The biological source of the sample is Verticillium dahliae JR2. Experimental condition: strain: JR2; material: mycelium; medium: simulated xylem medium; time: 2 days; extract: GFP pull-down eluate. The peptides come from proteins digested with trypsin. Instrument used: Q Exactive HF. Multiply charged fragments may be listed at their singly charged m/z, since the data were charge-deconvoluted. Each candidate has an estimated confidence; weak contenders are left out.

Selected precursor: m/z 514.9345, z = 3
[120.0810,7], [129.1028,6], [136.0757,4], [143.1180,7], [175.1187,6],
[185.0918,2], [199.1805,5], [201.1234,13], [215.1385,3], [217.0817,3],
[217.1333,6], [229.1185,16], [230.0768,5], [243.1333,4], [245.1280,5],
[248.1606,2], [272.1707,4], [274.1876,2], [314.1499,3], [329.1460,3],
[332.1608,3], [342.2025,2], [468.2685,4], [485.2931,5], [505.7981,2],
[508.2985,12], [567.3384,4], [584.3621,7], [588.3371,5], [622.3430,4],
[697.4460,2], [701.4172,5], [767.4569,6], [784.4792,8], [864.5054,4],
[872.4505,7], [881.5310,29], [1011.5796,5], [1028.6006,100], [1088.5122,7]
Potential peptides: {"VELLSESYNPHVR": 0.99}
Mods: none
Calculated monoisotopic mass: 1541.7838 Da
Error: -1.4 ppm
Backbone bonds with an ion: 7 of 12
From protein: 26S proteasome regulatory subunit RPN2 (BJF96_g937, A0A2J8FT30)
Location: 721-733
Peptide ends: one end was not made by the enzyme
Residues whose order the peaks leave open: V1-E2, S5-Y8, P10-H11
Fragment assignments: 136.0757 (imm Y); 175.1187 (y1); 201.1234 (a2); 229.1185 (b2); 274.1876 (y2); 342.2025 (b3); 508.2985 (y4); 622.3430 (y5); 1088.5122 (y9)